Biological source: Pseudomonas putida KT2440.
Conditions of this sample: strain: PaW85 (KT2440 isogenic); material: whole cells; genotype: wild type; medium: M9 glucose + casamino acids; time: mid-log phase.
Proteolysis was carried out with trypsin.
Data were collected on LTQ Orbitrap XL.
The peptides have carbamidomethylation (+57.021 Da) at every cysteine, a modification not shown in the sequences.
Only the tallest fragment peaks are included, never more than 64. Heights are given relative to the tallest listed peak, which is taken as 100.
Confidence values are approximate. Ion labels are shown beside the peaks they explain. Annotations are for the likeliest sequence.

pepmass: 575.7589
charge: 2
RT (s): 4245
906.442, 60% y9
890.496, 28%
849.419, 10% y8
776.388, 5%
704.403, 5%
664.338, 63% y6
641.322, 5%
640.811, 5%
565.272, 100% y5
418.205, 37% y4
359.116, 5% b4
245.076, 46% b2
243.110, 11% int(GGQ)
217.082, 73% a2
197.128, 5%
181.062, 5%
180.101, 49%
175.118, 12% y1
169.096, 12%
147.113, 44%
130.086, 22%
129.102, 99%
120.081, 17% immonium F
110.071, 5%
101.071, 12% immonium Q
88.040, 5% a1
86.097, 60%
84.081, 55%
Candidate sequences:
#1 DEGGQVFGGER (prob. 99%)
Mods: none
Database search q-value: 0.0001
Measured neutral mass: 1149.503 Da
Stretches of unproven order: D1-E2, G8-E10